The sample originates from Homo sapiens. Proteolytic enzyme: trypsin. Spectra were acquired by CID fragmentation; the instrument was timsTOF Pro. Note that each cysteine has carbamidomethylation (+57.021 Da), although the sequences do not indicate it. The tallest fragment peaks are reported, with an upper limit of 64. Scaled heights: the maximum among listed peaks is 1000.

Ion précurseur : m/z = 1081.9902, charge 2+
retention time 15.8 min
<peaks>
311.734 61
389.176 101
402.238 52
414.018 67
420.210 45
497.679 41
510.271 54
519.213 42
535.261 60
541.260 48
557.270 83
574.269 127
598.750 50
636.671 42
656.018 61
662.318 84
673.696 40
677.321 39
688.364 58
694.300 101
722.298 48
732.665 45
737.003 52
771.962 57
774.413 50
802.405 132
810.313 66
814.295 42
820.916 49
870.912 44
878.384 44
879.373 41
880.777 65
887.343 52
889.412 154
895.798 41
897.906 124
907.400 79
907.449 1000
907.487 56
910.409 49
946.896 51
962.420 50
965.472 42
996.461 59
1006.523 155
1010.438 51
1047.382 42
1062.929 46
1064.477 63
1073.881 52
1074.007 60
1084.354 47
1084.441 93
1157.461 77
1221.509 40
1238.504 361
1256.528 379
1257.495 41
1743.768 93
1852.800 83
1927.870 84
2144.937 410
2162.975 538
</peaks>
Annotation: no assignments
Call: not identified
Neutral mass: 2161.966 Da